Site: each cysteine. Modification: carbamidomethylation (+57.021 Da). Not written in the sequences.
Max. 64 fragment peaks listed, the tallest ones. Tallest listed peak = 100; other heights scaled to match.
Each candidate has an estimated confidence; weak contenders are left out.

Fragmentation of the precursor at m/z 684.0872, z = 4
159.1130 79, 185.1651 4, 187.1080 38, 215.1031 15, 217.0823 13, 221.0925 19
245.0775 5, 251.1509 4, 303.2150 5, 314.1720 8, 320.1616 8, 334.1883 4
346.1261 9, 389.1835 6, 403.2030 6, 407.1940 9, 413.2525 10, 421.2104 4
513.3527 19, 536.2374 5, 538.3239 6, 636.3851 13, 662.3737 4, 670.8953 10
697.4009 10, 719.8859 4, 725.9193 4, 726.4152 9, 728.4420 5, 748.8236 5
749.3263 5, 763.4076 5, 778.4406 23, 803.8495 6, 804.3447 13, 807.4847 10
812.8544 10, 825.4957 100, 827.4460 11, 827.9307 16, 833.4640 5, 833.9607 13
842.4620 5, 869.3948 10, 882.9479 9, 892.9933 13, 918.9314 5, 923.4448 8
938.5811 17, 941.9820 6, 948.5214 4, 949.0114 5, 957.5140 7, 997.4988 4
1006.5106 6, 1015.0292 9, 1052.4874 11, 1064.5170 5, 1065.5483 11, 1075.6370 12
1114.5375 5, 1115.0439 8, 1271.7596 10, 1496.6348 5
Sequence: SVYGVTDETQSQS(ph)PVHIPSQPIRK (confidence 99%)
PTMs: phosphorylation on S13
Calculated monoisotopic mass: 2732.3171 Da
Mass error: +1.0 ppm
Share of listed intensity explained: 71%
Bonds covered: 13 of 23
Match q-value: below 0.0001
Protein: Regulator of G-protein signaling 6 (Rgs6, Q9Z2H2)
Protein positions: 232-255
Residues whose order the peaks leave open: S1-V2, Y3-G4, T6-D7, T9-Q12, P14-V15, S19-Q20, P21-I22, R23-K24
Marked peaks: 159.1130 -> a2; 187.1080 -> b2; 217.0823 -> int. TD; 221.0925 -> int. YG; 245.0775 -> int. DE; 251.1509 -> int. HI; 303.2150 -> y2; 320.1616 -> int. VYG; 334.1883 -> int. PVH; 346.1261 -> int. TDE; 389.1835 -> b4-H2O; 407.1940 -> b4; 413.2525 -> y7^2; 421.2104 -> int. YGVT; 513.3527 -> y4; 538.3239 -> y9^2; 636.3851 -> y11^2; 670.8953 -> y12-H3PO4^2; 719.8859 -> y12^2; 728.4420 -> y6; 778.4406 -> y14-H3PO4^2; 807.4847 -> y7-H2O; 825.4957 -> y7; 882.9479 -> y15-NH3^2; 892.9933 -> y16-H3PO4^2; 938.5811 -> y8; 941.9820 -> y16^2; 957.5140 -> y17-H3PO4^2; 997.4988 -> y17-H2O^2; 1006.5106 -> y17^2; 1015.0292 -> y18-H3PO4^2; 1065.5483 -> y19-H3PO4^2; 1075.6370 -> y9; 1114.5375 -> y19^2; 1115.0439 -> y19^2 iso1; 1271.7596 -> y11

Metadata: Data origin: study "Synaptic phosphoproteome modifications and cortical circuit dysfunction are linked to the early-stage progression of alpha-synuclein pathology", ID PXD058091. Source organism: Mus musculus. Conditions of this sample: strain: C57; material: sensorimotor cortex homogenate; treatment: alpha-synuclein preformed fibrils; time: 3 months post-injection; extract: phosphopeptide enrichment (PolyMAC). The peptides come from proteins digested with trypsin. Acquisition details: instrument Orbitrap Fusion Lumos, fragmentation HCD.